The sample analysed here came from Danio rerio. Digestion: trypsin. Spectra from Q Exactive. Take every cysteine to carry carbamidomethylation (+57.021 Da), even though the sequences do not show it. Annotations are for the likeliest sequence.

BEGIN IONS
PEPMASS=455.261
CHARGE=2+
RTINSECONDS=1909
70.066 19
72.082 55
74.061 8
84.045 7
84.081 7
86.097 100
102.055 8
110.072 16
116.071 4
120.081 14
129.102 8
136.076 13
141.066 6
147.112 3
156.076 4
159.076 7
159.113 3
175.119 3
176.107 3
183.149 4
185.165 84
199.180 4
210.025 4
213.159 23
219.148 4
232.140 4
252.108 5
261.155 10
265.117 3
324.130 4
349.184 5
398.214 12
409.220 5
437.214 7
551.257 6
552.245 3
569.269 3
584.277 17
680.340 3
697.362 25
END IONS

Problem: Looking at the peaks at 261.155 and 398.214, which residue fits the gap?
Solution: The spacing of 137.059 matches histidine (H), whose residue mass is 137.059.

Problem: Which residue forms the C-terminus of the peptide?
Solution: K, lysine.

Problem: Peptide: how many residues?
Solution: 8 residues long.

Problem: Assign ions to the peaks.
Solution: y1+ +K = 147.11, y2+ +N = 261.16, y3+ +H = 398.21, y5+ +GE = 584.28, y6+ +L = 697.36, y6++ = 349.18, b2+ +VI = 213.16, y1-H2O+ = 129.10, y6-NH3+ = 680.34, a2+ = 185.17, internal HN = 252.11, internal GEH = 324.13, internal LGEH = 437.21, immonium V = 72.08, immonium E-H2O = 84.05, immonium K-NH3 = 84.08, immonium L/I = 86.10, immonium E = 102.06, immonium H = 110.07

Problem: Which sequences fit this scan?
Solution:
* VILGEHNK | 0.99

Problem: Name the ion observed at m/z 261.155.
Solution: Ion: y2+. m/z: 261.155. Corresponds to the last 2 residues (NK), charge 1+.